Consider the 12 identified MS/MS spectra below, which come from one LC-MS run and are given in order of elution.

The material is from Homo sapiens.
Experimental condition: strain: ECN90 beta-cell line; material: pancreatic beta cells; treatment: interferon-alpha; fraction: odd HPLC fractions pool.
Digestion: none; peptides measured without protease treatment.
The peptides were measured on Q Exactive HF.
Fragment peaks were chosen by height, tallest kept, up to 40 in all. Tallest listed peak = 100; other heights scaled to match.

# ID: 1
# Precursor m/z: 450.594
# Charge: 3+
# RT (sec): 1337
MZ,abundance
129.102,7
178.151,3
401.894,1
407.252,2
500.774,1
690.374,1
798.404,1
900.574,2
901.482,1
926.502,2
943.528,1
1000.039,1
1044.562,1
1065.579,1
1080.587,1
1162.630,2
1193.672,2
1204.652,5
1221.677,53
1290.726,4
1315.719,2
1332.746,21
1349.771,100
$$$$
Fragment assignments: 129.102 y1-18 | 407.252 b3 | 690.374 y6 | 926.502 y8-17 | 943.528 y8 | 1080.587 y9 | 1193.672 y10 | 1349.771 parent
Potential peptides:
1. RLHPRAVNCRK (high)
Modified residues: none
Cleavages seen: 4 of 10
From protein: Ubiquitin-ribosomal protein eL40 fusion protein (UBA52, P62987)
Stretches of unproven order: P4-R5, A6-K11

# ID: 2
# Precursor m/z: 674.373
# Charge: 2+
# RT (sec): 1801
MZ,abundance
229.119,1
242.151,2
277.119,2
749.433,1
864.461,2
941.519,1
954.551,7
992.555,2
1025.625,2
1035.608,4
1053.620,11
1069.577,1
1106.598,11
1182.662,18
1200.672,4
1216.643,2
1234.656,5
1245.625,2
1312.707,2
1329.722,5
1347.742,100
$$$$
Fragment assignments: 242.151 b2 | 277.119 y2-18 | 749.433 y6 | 864.461 y7 | 954.551 b8 | 992.555 y8 | 1025.625 a9 | 1035.608 b9-18 | 1053.620 b9 | 1106.598 y9 | 1182.662 b10 | 1216.643 y10-18 | 1234.656 y10 | 1347.742 parent
Potential peptides:
1. IQNKDRAKVEF (very high)
Modified residues: none
Cleavages seen: 8 of 10
From protein: SERPINE1 mRNA-binding protein 1 (SERBP1, Q8NC51)
Stretches of unproven order: R6-K8

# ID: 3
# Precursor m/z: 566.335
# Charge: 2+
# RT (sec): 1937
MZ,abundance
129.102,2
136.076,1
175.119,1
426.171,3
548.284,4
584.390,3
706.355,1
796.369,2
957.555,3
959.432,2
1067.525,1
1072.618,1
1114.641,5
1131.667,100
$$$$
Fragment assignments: 136.076 immonium Y | 175.119 y1 | 548.284 b4 | 584.390 y5 | 957.555 b8 | 1131.667 parent
Potential peptides:
1. RLYDLPAKR (high)
Modified residues: none
Cleavages seen: 2 of 8
From protein: Nesprin-1 (SYNE1, Q8NF91)
Stretches of unproven order: R1-D4, L5-K8
Probable co-eluting peptide: ATYNKQPM(ox)Y (2+), giving 426.171 y3 | 706.355 b6 | 796.369 y6 | 959.432 y7

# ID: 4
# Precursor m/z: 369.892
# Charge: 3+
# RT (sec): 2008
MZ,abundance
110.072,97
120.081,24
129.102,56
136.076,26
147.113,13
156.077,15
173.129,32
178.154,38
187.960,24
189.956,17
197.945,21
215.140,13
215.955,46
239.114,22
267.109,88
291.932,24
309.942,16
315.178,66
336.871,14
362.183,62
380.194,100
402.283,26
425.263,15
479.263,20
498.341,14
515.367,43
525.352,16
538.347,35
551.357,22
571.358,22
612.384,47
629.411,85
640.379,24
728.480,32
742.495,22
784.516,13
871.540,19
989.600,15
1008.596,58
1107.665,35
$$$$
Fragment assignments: 110.072 immonium H | 239.114 a2 | 267.109 b2 | 362.183 b3-18 | 380.194 b3 | 402.283 y3 | 479.263 b4 | 498.341 y4-17 | 515.367 y4 | 612.384 y5-17 | 629.411 y5 | 728.480 y6 | 1107.665 parent
Potential peptides:
1. HELVNIRKV (very high)
Modified residues: none
Cleavages seen: 5 of 8
From protein: Tudor domain-containing protein 7 (TDRD7, Q8NHU6)
Stretches of unproven order: H1-E2, R7-V9

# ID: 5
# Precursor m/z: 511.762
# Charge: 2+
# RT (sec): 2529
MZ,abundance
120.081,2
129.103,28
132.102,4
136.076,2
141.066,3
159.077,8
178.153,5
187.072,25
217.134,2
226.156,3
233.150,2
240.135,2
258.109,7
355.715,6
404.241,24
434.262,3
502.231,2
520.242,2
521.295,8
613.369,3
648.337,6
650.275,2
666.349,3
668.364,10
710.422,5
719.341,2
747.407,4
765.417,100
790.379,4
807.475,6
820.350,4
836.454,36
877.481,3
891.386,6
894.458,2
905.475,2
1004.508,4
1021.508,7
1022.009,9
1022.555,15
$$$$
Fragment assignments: 120.081 immonium F | 159.077 a2 | 187.072 b2 | 258.109 b3 | 434.262 y4 | 502.231 b5 | 520.242 int(PFSST) | 521.295 y5 | 648.337 int(PFSSTK) | 668.364 y6 | 747.407 y7-18 | 765.417 y7 | 836.454 y8
Potential peptides:
1. GEAPFSSTKV (very high)
Modified residues: none
Cleavages seen: 5 of 9
From protein: E3 ubiquitin-protein ligase TTC3 (TTC3, P53804)
Stretches of unproven order: G1-E2, S7-V10

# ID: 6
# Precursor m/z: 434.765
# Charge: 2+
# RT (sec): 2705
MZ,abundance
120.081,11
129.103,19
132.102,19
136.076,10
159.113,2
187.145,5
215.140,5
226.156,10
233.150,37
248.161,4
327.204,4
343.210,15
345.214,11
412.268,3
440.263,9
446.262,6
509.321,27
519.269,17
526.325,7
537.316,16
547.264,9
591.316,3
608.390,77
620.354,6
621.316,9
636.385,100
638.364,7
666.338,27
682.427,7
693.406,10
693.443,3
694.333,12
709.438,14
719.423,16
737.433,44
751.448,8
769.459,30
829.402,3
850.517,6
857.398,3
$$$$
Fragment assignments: 132.102 y1 | 159.113 a2 | 215.140 y2-18 | 233.150 y2 | 343.210 b3 | 412.268 a4 | 440.263 b4 | 509.321 a5 | 526.325 y5 | 537.316 b5 | 608.390 a6 | 636.385 b6 | 682.427 y6 | 709.438 a7 | 719.423 b7-18 | 737.433 b7 | 751.448 y7-18 | 769.459 y7
Potential peptides:
1. VSRPPVTL (very high)
Modified residues: none
Cleavages seen: 7 of 7
From protein: Poly(rC)-binding protein 4 (PCBP4, P57723)
Stretches of unproven order: none

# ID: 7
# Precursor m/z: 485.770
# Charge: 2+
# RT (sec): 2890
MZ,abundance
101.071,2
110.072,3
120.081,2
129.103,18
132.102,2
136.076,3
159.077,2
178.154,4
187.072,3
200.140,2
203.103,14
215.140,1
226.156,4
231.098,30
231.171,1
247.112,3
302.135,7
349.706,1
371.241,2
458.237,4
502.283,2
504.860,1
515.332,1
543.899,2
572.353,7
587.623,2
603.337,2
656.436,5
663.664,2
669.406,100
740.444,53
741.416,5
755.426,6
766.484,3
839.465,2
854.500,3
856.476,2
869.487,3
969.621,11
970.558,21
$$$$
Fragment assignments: 132.102 y1 | 203.103 a2 | 231.098 b2 | 302.135 b3 | 515.332 y4 | 572.353 y5 | 669.406 y6 | 740.444 y7 | 869.487 y8
Potential peptides:
1. TEAPGNLRL (very high)
Modified residues: none
Cleavages seen: 6 of 8
From protein: GATOR2 complex protein WDR59 (WDR59, Q6PJI9)
Stretches of unproven order: N6-R8
Probable co-eluting peptide: LTGPVMPVR (2+), giving 215.140 b2 | 371.241 y3 | 502.283 y4 | 755.426 y7 | 856.476 y8

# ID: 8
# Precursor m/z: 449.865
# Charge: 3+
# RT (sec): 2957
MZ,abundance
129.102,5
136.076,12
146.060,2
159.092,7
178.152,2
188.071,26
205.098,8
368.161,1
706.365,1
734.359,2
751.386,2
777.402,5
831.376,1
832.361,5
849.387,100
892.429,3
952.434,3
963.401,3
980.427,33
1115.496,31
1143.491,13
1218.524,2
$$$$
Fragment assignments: 136.076 immonium Y | 159.092 immonium W | 205.098 y1 | 368.161 y2 | 706.365 a5 | 734.359 b5 | 831.376 b6-18 | 832.361 b6-17 | 849.387 b6 | 952.434 a7 | 963.401 b7-17 | 980.427 b7 | 1115.496 a8 | 1143.491 b8
Potential peptides:
1. RRYEEDMYW (very high)
Modified residues: none
Cleavages seen: 4 of 8
From protein: Zinc finger RNA-binding protein (ZFR, Q96KR1)
Stretches of unproven order: R1-E5

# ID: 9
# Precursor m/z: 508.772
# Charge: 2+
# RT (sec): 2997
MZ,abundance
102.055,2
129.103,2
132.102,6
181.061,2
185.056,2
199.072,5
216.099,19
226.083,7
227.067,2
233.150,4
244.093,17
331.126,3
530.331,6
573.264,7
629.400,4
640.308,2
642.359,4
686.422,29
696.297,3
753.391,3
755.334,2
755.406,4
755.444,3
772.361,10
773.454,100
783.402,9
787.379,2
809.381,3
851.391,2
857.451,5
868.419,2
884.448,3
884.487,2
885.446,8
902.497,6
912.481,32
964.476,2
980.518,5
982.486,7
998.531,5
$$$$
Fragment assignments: 102.055 immonium E | 132.102 y1 | 216.099 a2 | 226.083 b2-18 | 227.067 b2-17 | 244.093 b2 | 331.126 b3 | 530.331 y4 | 629.400 y5 | 686.422 y6 | 755.334 b7-17 | 755.444 y7-18 | 772.361 b7 | 773.454 y7 | 857.451 a8 | 868.419 b8-17 | 884.487 y8-18 | 885.446 b8 | 902.497 y8
Potential peptides:
1. NESGVRELL (very high)
Modified residues: none
Cleavages seen: 7 of 8
From protein: Interferon-induced helicase C domain-containing protein 1 (IFIH1, Q9BYX4)
Stretches of unproven order: R6-E7

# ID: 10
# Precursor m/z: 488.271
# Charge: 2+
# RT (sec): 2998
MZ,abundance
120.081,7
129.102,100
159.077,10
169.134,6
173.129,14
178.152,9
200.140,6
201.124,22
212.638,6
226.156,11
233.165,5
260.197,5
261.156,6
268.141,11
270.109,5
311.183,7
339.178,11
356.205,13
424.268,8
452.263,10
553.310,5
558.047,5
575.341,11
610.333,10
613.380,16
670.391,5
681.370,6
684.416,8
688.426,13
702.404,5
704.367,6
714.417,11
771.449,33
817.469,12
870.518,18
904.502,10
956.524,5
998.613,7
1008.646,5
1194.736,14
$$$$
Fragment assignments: 159.077 b2 | 260.197 y2 | 270.109 b3-18 | 575.341 y5 | 688.426 y6 | 817.469 y7 | 904.502 y8
Potential peptides:
1. ASEIESVKI (high)
Modified residues: none
Cleavages seen: 5 of 8
From protein: Centromere protein U (CENPU, Q71F23)
Stretches of unproven order: E5-V7, K8-I9

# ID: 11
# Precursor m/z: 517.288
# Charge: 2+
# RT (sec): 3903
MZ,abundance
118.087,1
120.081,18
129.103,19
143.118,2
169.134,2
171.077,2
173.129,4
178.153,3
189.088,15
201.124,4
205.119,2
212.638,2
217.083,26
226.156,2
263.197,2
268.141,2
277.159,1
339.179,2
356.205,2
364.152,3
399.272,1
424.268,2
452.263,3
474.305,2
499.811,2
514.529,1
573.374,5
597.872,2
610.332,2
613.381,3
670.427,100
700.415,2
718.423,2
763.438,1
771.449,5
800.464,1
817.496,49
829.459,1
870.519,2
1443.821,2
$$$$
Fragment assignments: 118.087 y1 | 120.081 immonium F | 173.129 int(LS-28) | 189.088 a2 | 201.124 int(LS) | 205.119 y2 | 217.083 b2 | 364.152 b3 | 474.305 y4 | 573.374 y5 | 670.427 y6 | 800.464 y7-17 | 817.496 y7 | 829.459 b7
Potential peptides:
1. SEFPVRLSV (very high)
Modified residues: none
Cleavages seen: 6 of 8
From protein: TATA box-binding protein-associated factor RNA polymerase I subunit D (TAF1D, Q9H5J8)
Stretches of unproven order: S1-E2, R6-L7

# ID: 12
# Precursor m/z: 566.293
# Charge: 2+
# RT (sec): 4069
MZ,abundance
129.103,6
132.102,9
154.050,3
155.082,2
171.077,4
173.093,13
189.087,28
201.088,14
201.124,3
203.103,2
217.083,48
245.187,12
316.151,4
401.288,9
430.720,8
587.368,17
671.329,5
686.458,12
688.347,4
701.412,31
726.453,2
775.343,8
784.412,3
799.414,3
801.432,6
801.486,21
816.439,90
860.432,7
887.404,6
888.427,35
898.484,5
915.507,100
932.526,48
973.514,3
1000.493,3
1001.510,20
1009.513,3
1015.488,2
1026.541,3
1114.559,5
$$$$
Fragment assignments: 132.102 y1 | 189.087 a2 | 217.083 b2 | 245.187 y2 | 316.151 b3 | 401.288 y3 | 587.368 y4 | 701.412 y5 | 799.414 y6-17 | 816.439 y6 | 887.404 b7 | 898.484 y7-17 | 915.507 y7 | 1000.493 b8 | 1026.541 y8-18
Potential peptides:
1. SEVDNWRII (very high)
Modified residues: none
Cleavages seen: 7 of 8
From protein: Membrane-bound transcription factor site-1 protease (MBTPS1, Q14703)
Stretches of unproven order: S1-E2
Probable co-eluting peptide: AEMDARTILL (2+), giving 201.088 b2 | 686.458 y6 | 775.343 b7 | 801.486 y7 | 888.427 b8 | 932.526 y8 | 1001.510 b9